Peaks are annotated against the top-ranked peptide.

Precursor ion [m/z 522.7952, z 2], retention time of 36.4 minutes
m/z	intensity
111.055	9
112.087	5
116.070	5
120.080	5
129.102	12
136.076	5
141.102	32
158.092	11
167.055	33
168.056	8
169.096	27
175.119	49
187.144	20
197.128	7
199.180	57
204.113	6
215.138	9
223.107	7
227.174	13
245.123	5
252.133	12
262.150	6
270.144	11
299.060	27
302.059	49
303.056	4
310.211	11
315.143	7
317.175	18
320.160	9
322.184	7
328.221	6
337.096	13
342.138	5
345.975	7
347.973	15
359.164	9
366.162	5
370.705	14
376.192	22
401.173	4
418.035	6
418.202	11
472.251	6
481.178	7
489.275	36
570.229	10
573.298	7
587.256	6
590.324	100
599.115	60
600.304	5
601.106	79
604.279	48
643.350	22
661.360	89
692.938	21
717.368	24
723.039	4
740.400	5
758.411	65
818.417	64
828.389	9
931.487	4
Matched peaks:
| m/z | ion |
|---|---|
| 175.119 | y1+ +R |
| 418.202 | y3+ +QD |
| 604.279 | y4+ +W |
| 717.368 | y5+ +L |
| 818.417 | y6+ +T |
| 931.487 | y7+ +L |
| 227.174 | b2+ +LL |
| 328.221 | b3+ +T |
| 158.092 | y1-NH3+ |
| 401.173 | y3-NH3+ |
| 587.256 | y4-NH3+ |
| 310.211 | b3-H2O+ |
| 199.180 | a2+ |
| 112.087 | immonium R-NH3 |
Sequences that fit: {"LLTLWQDR": "99%"}
Modifications: none | Calculated mass: 1043.5764 Da | Matched intensity: 25% | Cleavages seen: 6 of 7 | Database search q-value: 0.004 | Protein match: Uncharacterized HTH-type transcriptional regulator PA4778 (PA4778, Q9HV30) | Protein positions: 66-73 | Protein's organism: Pseudomonas aeruginosa

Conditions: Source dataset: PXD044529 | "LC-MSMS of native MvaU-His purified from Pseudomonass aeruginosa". Material from Pseudomonas aeruginosa PAO1 was analysed. Phosphorylation sites of chromosomally His-tagged MvaU were determined in Pseudomonas aeruginosa MPAO1 overexpressing components of the KKP prophage module. The question is how the kinases PfkA and PfkB and the phosphatase PfpC change MvaU phosphorylation. The sample: strain: MPAO1 mvaU-His; material: purified MvaU-His protein (gel band). Proteins were proteolysed with trypsin. MS/MS acquired on Q Exactive.